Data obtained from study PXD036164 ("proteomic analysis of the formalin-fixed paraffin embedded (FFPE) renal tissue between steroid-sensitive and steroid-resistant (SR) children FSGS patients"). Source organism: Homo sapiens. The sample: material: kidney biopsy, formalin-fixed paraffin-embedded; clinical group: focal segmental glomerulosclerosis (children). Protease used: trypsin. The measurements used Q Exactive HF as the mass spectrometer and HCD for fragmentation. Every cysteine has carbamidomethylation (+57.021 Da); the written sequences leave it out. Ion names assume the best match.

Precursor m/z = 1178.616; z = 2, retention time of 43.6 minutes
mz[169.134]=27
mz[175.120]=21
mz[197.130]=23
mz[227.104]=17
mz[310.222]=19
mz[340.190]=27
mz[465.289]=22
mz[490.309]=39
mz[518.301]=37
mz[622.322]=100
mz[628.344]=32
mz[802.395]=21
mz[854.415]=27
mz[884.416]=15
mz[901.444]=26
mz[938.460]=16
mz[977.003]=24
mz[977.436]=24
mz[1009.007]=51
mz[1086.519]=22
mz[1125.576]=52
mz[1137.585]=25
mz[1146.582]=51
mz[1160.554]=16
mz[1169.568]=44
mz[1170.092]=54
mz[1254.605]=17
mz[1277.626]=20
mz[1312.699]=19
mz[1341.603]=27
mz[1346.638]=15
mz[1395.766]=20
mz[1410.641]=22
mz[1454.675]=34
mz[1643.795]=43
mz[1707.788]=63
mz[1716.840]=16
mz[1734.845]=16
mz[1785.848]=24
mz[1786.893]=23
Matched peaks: 622.322 [y5], 1410.641 [y12], 1707.788 [y15], 854.415 [y15²⁺], 1009.007 [y18²⁺], 227.104 [b2], 340.190 [b3], 518.301 [b5-H2O], 802.395 [b15-H2O²⁺], 1170.092 [prec-NH3²⁺]
Proposed peptides:
- EPIPVLPTVHYNM[+15.9949]GGIPTNYK, probability 0.90
Modified residues: oxidation on M13
Formula: C108H166N26O31S
Calculated mass: 2355.1933 Da
Share of listed intensity explained: 35%
Bond coverage: 5 of 20
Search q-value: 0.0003
Organism: Homo sapiens